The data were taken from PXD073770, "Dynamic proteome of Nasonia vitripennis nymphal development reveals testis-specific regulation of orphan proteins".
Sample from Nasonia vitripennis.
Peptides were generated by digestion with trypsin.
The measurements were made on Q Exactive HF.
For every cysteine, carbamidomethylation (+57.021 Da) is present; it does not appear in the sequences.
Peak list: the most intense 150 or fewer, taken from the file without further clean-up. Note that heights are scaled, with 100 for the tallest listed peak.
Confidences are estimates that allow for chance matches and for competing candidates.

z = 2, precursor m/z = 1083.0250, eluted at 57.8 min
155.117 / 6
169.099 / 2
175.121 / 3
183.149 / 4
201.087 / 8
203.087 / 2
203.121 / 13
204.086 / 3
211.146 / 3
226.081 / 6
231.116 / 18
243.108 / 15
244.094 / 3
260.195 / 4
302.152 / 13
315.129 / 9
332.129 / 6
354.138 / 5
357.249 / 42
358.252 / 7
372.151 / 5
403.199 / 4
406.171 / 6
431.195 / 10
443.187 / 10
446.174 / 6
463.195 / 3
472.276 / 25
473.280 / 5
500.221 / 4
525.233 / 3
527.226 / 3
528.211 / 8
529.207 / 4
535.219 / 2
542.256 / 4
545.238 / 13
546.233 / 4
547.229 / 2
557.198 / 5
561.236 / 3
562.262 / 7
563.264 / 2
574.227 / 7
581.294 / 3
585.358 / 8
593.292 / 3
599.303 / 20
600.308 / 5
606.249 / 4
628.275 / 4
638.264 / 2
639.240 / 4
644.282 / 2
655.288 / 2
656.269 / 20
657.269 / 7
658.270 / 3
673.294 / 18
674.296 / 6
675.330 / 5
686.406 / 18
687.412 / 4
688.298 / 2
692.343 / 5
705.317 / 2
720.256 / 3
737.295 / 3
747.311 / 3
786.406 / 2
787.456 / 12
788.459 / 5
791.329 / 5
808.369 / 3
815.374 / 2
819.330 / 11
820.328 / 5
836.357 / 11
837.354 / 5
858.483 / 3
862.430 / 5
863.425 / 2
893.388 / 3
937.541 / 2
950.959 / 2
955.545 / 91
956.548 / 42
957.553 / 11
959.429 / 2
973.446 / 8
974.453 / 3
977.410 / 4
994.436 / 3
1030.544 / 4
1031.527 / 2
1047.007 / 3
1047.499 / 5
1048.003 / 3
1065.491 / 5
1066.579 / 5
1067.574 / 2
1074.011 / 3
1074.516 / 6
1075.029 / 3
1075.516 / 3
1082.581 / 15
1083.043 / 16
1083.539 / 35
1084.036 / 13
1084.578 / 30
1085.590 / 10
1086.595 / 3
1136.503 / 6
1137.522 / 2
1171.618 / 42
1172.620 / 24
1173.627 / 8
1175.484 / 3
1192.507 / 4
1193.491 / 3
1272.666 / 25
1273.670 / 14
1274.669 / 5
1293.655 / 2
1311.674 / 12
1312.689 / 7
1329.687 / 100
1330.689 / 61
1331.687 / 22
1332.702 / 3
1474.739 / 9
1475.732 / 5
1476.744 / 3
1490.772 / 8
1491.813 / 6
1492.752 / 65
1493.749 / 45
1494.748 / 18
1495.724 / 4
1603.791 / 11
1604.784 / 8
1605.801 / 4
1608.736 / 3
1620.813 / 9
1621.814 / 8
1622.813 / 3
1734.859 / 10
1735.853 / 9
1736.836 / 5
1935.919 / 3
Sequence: VMAENQYGTSEPATTIDPIK
How sure: confident
PTMs: none; Calculated monoisotopic mass: 2164.0358 Da; Mass error: -0.2 ppm; Intensity explained: 75%; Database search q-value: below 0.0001; Observed mass: 2164.035 Da
Fragment assignments: y13+ at 1329.687; y9+ at 955.545; y14+ at 1492.752; y13+ isotope at 1330.689; y14+ isotope at 1493.749; y11+ at 1171.618; y9+ isotope at 956.548; y3+ at 357.249; y12+ at 1272.666; y4+ at 472.276; y11+ isotope at 1172.620; y13+ 2nd isotope at 1331.687; b6-NH3+ at 656.269; int PATTID at 599.303; y6+ at 686.406; y14+ 2nd isotope at 1494.748; b2+ at 231.116; b6+ at 673.294; int NQ at 243.108; y12+ isotope at 1273.670; b5+ at 545.238; b3+ at 302.152; a2+ at 203.121; y7+ at 787.456; y13-H2O+ at 1311.674; b7-NH3+ at 819.330; y15-NH3+ at 1603.791; b7+ at 836.357; y9+ 2nd isotope at 957.553; y16+ at 1734.859; int AENQ at 443.187; b4+ at 431.195; int AEN at 315.129; y16+ isotope at 1735.853; y15+ at 1620.813; y14-H2O+ at 1474.739; y15-NH3+ isotope at 1604.784; int AE at 201.087; y5+ at 585.358; y11+ 2nd isotope at 1173.627; y15+ isotope at 1621.814; b5-NH3+ at 528.211; b6-NH3+ isotope at 657.269; y3+ isotope at 358.252; precursor-NH3++ at 1074.516; int NQY at 406.171; int MAE at 332.129; b6+ isotope at 674.296; int EN-H2O at 226.081; int PATTID isotope at 600.308; y12+ 2nd isotope at 1274.669; y10-H2O+ at 1066.579; b7-NH3+ isotope at 820.328; y4+ isotope at 473.280; int ENQ-H2O at 354.138; y14-H2O+ isotope at 1475.732; b7+ isotope at 837.354; y7+ isotope at 788.459; int ENQ at 372.151; b9-NH3+ at 977.410; y6+ isotope at 687.412; y15-NH3+ 2nd isotope at 1605.801; a4+ at 403.199; y2+ at 260.195; precursor-H2O++ at 1074.011; y13+ 3rd isotope at 1332.702; b5-H2O+ at 527.226; int NQYG at 463.195; y15+ 2nd isotope at 1622.813; b6-NH3+ 2nd isotope at 658.270; y8+ at 858.483; int EN at 244.094; b9+ at 994.436; y14-H2O+ 2nd isotope at 1476.744; b8+ at 893.388; a7+ at 808.369; y9-H2O+ at 937.541; y10-H2O+ isotope at 1067.574; b6-H2O+ at 655.288; int PA at 169.099